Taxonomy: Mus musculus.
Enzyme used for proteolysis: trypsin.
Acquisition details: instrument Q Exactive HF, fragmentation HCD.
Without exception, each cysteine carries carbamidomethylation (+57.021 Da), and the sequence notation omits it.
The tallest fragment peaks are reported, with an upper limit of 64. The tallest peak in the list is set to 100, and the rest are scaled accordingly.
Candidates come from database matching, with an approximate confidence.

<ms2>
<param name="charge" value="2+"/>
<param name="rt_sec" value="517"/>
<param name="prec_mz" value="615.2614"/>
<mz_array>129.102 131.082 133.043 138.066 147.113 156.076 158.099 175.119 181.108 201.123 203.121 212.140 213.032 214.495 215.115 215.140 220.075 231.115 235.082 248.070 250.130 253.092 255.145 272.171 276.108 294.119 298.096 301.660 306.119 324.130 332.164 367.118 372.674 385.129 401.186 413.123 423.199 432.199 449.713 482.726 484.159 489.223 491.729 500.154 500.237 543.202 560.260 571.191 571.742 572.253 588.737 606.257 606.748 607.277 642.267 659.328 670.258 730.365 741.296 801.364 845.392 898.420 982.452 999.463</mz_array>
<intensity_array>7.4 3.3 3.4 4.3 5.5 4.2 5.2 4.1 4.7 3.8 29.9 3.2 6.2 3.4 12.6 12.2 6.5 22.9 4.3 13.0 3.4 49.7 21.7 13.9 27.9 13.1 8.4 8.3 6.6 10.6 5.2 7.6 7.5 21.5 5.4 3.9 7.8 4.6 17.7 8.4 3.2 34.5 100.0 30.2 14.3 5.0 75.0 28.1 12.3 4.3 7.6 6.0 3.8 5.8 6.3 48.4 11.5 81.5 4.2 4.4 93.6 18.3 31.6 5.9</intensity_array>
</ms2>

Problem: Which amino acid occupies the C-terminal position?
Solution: R (arginine).

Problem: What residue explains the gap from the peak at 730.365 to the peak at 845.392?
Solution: Peak-to-peak difference 115.027; matches aspartate (D), residue mass 115.027.

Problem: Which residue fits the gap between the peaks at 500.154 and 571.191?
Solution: The residue mass of alanine (A) is 71.037, which matches the gap of 71.037.

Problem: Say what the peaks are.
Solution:
  175.119 y1 +R
  272.171 y2 +P
  432.199 y3 +C
  489.223 y4 +G
  560.260 y5 +A
  659.328 y6 +V
  730.365 y7 +A
  845.392 y8 +D
  423.199 y8^2+
  982.452 y9 +H
  491.729 y9^2+
  571.742 y10^2+ +C
  248.070 b2 +SC
  385.129 b3 +H
  500.154 b4 +D
  571.191 b5 +A
  670.258 b6 +V
  741.296 b7 +A
  255.145 y2-NH3
  482.726 y9-H2O^2+
  367.118 b3-H2O
  220.075 a2
  642.267 a6
  606.257 parent-H2O^2+
  606.748 parent-NH3^2+
  253.092 internal-HD
  298.096 internal-CH
  324.130 internal-HDA
  413.123 internal-CHD
  484.159 internal-CHDA
  133.043 imm(C(cam))

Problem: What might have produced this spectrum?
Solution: SCHDAVAGCPR
Assignment confidence: almost certain
Alternative assignments: none found

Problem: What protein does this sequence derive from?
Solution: Serine protease inhibitor Kazal-type 1 (Spink1, P09036), residues 32 to 42.

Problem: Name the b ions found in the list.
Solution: b2, b3, b4, b5, b6 and b7.

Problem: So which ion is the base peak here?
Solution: m/z 491.729: y9^2+, the last 9 residues (HDAVAGCPR), charge 2+.

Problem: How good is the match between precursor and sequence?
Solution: Taking 615.2611 as the calculated m/z, the error equals +0.4 ppm.